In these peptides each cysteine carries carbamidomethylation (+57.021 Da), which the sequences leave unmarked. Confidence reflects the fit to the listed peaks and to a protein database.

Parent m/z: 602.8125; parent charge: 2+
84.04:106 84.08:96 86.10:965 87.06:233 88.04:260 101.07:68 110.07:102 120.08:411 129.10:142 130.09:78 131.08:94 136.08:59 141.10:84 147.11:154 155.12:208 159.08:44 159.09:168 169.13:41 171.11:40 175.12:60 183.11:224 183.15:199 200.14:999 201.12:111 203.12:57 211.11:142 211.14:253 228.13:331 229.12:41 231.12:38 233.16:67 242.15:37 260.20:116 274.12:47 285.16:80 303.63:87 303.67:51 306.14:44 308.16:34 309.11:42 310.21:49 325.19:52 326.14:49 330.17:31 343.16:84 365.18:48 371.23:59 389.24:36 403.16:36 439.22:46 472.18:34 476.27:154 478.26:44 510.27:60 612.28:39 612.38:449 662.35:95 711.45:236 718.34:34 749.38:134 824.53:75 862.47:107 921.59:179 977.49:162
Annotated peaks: immonium E-H2O (84.04), immonium K-NH3 (84.08), immonium L/I (86.10), a(1) (87.06), immonium D (88.04), y(1)-H2O (129.10), y(1)-NH3 (130.09), y(1) (147.11), immonium W (159.09), internal-LS-H2O (183.11), a(2) (200.14), internal-LS (201.12), b(2)-NH3 (211.11), b(2) (228.13), internal-LD (229.12), y(2) (260.20), internal-SW (274.12), b(3)-NH3 (326.14), internal-SEL (330.17), b(3) (343.16), y(3)-H2O (371.23), y(3) (389.24), b(4)-NH3 (439.22), y(4) (476.27), y(5) (662.35), y(6) (749.38), y(7) (862.47), y(8) (977.49)
Best hit: NLDLSWSELK 99%
Elemental formula: C54H85N13O18; Theoretical neutral mass: 1203.6136 Da; Cleavages seen: 8 of 9; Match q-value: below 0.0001; Protein's organism: Homo sapiens; Precursor neutral mass: 1203.610 Da; Order not shown by the fragments: N1-L2

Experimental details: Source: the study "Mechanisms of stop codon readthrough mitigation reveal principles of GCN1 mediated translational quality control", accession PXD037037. Species listed for the study: Caenorhabditis elegans and Homo sapiens. Cleaved with trypsin. Recorded with HCD fragmentation (instrument: Q Exactive HF).